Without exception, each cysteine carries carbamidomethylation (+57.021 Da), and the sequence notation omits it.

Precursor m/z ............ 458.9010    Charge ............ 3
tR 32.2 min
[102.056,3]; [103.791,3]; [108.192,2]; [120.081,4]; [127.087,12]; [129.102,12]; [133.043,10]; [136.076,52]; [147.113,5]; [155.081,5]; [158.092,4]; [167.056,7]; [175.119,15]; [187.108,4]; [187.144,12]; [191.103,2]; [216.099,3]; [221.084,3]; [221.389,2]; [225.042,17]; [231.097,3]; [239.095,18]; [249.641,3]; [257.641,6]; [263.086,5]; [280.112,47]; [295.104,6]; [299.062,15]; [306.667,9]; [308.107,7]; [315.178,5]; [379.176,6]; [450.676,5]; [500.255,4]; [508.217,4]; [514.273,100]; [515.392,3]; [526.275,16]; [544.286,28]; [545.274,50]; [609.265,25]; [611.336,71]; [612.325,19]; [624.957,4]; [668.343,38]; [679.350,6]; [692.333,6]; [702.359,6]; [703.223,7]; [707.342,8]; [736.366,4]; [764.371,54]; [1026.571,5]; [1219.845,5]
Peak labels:
175.12,y1 +R
514.27,y4 +PNQ
257.64,y4++
611.34,y5 +P
668.34,y6 +G
544.29,b5
707.34,b6 +Y
764.37,b7 +G
158.09,y1-NH3
526.28,b5-H2O
679.35,a6
127.09,int(GP-CO)
155.08,int(GP)
136.08,Imm-Y
Best hit: RQGTTYGPPNQR
Estimated confidence: 90%
Modifications: none
Chemical formula: C57H91N21O19
Calculated monoisotopic mass: 1373.6800 Da
Error: +0.8 ppm
Matched intensity: 53%
Bonds covered: 5 of 11
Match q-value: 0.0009
From protein: Male fertility factor kl3 (kl-3, A8Y5B7)
Protein's organism: Drosophila melanogaster

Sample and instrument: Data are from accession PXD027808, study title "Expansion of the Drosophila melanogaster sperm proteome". The sample comes from Drosophila melanogaster. The sample: strain: w1118; material: sperm from seminal vesicles; time: 7 days old; medium: cornmeal medium. Peptides were produced with trypsin as the protease. The instrument was Q Exactive.